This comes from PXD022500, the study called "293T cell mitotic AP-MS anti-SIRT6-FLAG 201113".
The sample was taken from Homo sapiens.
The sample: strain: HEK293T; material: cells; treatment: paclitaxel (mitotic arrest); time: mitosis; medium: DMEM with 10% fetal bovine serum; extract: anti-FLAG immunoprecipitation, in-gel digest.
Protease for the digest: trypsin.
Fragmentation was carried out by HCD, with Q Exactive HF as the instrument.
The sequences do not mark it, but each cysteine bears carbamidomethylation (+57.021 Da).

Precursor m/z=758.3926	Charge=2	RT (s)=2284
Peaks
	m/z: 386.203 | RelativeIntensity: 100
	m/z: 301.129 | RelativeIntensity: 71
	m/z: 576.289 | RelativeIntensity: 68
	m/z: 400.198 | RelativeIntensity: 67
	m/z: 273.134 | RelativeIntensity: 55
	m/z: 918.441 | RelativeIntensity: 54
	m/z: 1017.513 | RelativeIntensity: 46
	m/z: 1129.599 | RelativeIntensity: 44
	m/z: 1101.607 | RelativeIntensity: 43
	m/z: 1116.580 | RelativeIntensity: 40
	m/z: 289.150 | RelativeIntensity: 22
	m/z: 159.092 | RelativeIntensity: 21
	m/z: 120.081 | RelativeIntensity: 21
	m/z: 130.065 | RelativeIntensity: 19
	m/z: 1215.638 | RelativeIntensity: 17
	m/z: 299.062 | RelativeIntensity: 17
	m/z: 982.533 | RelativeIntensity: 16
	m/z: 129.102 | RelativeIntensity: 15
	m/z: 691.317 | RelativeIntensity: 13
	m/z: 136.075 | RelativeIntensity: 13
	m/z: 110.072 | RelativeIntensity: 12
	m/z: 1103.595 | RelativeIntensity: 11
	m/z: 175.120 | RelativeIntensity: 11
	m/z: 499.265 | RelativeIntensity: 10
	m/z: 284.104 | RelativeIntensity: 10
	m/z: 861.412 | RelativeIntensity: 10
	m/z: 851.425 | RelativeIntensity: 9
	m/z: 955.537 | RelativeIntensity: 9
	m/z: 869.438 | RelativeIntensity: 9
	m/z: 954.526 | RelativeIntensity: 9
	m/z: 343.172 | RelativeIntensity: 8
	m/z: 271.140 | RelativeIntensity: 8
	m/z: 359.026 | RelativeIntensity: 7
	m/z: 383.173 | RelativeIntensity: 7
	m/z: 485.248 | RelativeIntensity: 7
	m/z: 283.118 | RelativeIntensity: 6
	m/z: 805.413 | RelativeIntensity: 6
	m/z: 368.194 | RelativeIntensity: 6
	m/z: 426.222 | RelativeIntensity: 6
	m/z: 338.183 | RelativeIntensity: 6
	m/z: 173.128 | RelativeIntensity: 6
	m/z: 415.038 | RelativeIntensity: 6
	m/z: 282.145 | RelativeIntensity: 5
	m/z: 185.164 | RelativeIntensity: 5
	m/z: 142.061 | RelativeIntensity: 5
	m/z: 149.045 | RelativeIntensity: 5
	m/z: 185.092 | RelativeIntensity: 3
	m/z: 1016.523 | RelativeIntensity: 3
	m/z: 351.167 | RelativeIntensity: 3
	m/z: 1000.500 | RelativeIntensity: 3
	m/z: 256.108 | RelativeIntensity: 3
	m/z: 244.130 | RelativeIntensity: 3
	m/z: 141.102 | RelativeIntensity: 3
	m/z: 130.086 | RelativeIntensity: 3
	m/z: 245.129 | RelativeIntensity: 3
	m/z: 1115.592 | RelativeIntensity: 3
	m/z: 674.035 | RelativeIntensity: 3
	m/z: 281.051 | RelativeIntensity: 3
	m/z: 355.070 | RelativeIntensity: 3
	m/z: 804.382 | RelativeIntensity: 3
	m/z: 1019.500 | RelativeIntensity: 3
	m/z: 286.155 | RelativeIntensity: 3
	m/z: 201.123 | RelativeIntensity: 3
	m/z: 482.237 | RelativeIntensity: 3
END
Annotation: 175.12 y1 +R; 338.18 y2 +Y; 576.29 y4 +TH; 691.32 y5 +N(+0.98); 861.41 y7 +GL; 918.44 y8 +G; 1017.51 y9 +V; 1116.58 y10 +V; 1215.64 y11 +V; 301.13 b2 +NW; 400.20 b3 +V; 499.27 b4 +V; 1000.50 y9-NH3; 283.12 b2-H2O; 284.10 b2-NH3; 383.17 b3-NH3; 482.24 b4-NH3; 273.13 a2; 286.16 internal WV; 110.07 H immonium; 136.08 Y immonium; 159.09 W immonium
Shortlist:
#1 NWVVVGGLN(+0.98)THYR (99%)
Theoretical neutral mass: 1514.7630 Da
Bond coverage: 9 of 12
Species: Homo sapiens
Observed mass: 1514.771 Da
Order not shown by the fragments: N1-W2, G7-L8, T10-H11